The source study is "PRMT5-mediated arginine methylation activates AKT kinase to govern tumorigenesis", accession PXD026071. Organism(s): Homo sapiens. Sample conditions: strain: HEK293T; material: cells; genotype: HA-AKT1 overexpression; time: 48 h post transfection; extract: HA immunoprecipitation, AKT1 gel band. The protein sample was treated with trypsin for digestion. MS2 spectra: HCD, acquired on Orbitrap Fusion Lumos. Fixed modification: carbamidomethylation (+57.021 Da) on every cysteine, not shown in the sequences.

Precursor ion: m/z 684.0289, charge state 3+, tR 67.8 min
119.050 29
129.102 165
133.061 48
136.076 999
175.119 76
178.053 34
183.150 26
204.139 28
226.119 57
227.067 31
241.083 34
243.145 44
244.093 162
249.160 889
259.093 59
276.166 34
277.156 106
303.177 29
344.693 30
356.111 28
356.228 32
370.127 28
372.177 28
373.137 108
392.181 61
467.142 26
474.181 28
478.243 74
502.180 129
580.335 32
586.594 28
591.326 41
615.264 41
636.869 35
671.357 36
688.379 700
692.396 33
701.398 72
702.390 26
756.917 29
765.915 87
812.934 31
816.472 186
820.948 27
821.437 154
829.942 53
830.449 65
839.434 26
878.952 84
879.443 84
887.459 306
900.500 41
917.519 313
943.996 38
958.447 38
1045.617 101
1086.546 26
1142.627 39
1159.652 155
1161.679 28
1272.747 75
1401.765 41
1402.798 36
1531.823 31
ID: YIDQEELNKTKPIW(ox)TR
ID confidence: 90%
Calculated mass: 2049.0531 Da | Mass error: +5.7 ppm | Explained intensity: 87% | Neutral mass: 2049.065 Da | Order not fixed by the main ion series: none
Ion assignments:
  136.076 imm. Y
  175.119 y1+
  241.083 internal EE-H2O
  243.145 internal NK
  244.093 internal DQ
  249.160 a2+
  259.093 internal EE
  276.166 y2+
  277.156 b2+
  344.693 y5++
  356.228 internal LNK
  372.177 internal EEL
  373.137 internal DQE
  392.181 b3+
  478.243 y3+
  502.180 internal DQEE
  580.335 y9++
  591.326 y4+
  636.869 y10++
  671.357 y5-NH3+
  688.379 y5+
  692.396 y11-H2O++
  701.398 y11++
  756.917 y12-H2O++
  765.915 y12++
  816.472 y6+
  820.948 y13-H2O++
  821.437 y13-NH3++
  829.942 y13++
  830.449 y13++ M+1
  878.952 b14-H2O++
  879.443 b14-NH3++
  887.459 y14++
  900.500 y7-NH3+
  917.519 y7+
  943.996 y15++
  1045.617 y8+
  1142.627 y9-NH3+
  1159.652 y9+
  1272.747 y10+
  1401.765 y11+